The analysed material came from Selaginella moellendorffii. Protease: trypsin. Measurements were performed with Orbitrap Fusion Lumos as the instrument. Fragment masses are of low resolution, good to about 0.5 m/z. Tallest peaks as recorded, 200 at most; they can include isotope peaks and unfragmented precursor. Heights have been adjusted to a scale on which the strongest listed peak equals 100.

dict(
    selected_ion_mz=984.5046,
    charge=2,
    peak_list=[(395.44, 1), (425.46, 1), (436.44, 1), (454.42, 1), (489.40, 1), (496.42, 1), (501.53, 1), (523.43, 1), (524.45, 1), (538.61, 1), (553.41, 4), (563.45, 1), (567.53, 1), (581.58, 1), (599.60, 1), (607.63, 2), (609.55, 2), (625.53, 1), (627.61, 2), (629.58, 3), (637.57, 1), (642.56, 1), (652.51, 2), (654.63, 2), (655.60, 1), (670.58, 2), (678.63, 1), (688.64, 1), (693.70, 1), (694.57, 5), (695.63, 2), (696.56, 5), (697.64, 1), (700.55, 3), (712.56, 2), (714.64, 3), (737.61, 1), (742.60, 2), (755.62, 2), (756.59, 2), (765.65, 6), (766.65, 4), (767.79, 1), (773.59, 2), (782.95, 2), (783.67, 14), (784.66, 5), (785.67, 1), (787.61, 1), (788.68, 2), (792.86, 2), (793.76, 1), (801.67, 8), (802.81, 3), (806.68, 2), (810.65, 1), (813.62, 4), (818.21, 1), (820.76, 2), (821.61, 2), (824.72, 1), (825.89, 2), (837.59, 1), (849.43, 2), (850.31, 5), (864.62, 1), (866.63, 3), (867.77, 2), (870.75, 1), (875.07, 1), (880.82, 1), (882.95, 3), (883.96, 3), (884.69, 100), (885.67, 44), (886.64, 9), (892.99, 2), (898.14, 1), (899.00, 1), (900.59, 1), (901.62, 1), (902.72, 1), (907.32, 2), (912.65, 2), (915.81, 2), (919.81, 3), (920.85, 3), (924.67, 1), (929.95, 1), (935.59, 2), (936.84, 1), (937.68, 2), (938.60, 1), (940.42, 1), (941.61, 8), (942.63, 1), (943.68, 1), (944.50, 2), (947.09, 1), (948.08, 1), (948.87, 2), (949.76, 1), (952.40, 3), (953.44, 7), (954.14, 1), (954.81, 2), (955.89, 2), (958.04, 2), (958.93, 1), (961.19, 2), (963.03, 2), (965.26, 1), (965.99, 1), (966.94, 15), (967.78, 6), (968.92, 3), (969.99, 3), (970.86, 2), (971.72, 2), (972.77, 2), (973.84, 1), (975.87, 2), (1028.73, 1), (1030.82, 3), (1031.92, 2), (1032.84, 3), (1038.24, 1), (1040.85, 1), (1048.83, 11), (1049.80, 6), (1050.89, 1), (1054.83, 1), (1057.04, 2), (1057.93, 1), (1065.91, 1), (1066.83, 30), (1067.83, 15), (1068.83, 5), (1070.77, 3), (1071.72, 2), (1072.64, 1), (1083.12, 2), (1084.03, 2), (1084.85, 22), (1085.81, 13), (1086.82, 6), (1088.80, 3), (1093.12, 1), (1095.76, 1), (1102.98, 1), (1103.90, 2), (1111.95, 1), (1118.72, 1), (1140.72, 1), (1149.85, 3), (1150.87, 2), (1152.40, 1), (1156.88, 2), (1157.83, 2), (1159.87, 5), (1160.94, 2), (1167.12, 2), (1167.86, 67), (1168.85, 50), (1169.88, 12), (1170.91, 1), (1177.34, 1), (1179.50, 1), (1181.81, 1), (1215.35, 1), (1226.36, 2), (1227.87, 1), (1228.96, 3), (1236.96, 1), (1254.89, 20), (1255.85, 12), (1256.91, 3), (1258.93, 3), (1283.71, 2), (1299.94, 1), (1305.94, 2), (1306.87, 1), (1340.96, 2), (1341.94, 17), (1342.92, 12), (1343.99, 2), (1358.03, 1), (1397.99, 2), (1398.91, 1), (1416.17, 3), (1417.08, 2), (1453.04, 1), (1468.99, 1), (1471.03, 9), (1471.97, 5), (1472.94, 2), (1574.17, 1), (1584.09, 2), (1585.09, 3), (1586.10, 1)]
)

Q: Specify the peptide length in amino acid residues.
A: The peptide has 19 residues.

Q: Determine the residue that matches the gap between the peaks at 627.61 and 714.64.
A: The gap amounts to 87.03; the matching residue is serine (S) at residue mass 87.03.

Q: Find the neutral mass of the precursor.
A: 1966.995 Da, i.e. (m/z − 1.00728) × 2.

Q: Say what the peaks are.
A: [(884.69, "y8"), (1167.86, "y11"), (1168.85, "y11 M+1"), (885.67, "y8 M+1"), (1066.83, "b11-18"), (1084.85, "b11"), (1254.89, "y12"), (1341.94, "y13"), (1067.83, "b11-18 M+1"), (783.67, "b8-18"), (1085.81, "b11 M+1"), (1342.92, "y13 M+1"), (1255.85, "y12 M+1"), (1471.03, "y14"), (801.67, "b8"), (696.56, "b7-18"), (1471.97, "y14 M+1"), (802.81, "b8 M+1"), (1070.77, "y10"), (866.63, "y8-18"), (700.55, "y6"), (714.64, "b7"), (1149.85, "y11-18"), (1585.09, "y15 M+1"), (627.61, "b6"), (1071.72, "y10 M+1"), (1397.99, "b14-18"), (1584.09, "y15"), (609.55, "b6-18"), (773.59, "a8"), (1150.87, "y11-18 M+1"), (867.77, "y8-18 M+1"), (697.64, "b7-18 M+1"), (1398.91, "b14-18 M+1")]

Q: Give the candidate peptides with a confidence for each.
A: LASILESSPSVPSFSAM(+15.99)TK, almost certain

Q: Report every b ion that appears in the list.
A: b6, b7, b8 and b11.